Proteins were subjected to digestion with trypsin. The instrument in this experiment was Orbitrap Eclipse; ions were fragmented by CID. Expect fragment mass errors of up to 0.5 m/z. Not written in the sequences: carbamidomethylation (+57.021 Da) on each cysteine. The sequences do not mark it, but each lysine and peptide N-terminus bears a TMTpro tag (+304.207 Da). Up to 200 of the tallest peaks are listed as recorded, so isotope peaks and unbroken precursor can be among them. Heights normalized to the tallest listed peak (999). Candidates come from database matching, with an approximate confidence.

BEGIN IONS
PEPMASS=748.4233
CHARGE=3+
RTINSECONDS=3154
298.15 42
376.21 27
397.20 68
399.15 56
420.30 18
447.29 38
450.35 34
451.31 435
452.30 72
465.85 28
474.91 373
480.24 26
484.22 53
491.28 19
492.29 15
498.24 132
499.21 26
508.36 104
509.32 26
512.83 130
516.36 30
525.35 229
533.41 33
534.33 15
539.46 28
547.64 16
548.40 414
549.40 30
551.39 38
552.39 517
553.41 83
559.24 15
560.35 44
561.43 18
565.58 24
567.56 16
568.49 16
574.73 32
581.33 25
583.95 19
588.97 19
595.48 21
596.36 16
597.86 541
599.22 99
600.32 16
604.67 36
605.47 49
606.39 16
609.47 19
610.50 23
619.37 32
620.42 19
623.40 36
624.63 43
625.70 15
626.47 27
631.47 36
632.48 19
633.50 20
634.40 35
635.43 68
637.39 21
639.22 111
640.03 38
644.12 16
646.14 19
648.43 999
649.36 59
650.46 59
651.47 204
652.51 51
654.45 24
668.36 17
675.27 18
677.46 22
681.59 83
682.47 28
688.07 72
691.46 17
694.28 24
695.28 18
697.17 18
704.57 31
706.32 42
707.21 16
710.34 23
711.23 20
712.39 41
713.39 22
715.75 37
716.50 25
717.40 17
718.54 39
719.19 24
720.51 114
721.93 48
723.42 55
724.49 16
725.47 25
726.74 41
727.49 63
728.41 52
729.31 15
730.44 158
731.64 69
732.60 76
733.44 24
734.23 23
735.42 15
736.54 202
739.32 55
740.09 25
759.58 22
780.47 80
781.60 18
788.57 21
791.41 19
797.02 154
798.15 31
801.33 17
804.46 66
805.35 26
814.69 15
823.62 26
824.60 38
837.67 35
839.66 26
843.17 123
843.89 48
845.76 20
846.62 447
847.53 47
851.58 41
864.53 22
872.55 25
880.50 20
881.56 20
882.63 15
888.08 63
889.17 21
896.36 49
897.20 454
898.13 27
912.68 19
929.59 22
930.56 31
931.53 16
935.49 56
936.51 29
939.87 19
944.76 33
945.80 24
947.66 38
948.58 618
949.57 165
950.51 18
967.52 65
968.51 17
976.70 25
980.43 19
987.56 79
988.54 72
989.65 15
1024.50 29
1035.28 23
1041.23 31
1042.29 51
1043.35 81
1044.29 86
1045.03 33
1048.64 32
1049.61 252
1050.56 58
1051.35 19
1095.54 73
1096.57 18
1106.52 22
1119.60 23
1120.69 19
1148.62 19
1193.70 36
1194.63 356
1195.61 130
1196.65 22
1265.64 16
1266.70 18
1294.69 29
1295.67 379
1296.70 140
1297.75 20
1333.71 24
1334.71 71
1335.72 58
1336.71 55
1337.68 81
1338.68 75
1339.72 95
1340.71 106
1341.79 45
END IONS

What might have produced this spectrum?
  SVQGQYGAVTPAEVTK (confidence 0.99)

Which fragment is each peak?
451.31 [y1], 452.30 [y1 13C], 474.91 [y6++], 512.83 [b7++], 525.35 [y7++], 548.40 [b8++], 552.39 [y2], 553.41 [y2 13C], 597.86 [b9++], 619.37 [b3], 639.22 [y10++ or b10-H2O++], 648.43 [b10++], 651.47 [y3], 652.51 [y3 13C], 720.51 [y11++], 780.47 [y4], 781.60 [y4 13C], 797.02 [b13++], 804.46 [b5], 805.35 [b5 13C], 846.62 [b14++], 851.58 [y5], 897.20 [b15++], 930.56 [y6-H2O], 931.53 [y6-H2O 13C], 948.58 [y6], 949.57 [y6 13C], 967.52 [b6], 968.51 [b6 13C], 1024.50 [b7], 1049.61 [y7], 1050.56 [y7 13C], 1095.54 [b8], 1096.57 [b8 13C], 1194.63 [b9], 1195.61 [b9 13C], 1295.67 [b10], 1296.70 [b10 13C]

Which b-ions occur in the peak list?
b3, b5, b6, b7, b8, b9, b10, b13, b14 and b15.

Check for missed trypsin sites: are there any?
No missed sites.

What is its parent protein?
Poly(rC)-binding protein 4 (PCBP4, P57723), residues 200 to 215.

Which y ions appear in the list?
y1, y2, y3, y4, y5, y6, y7 and y11.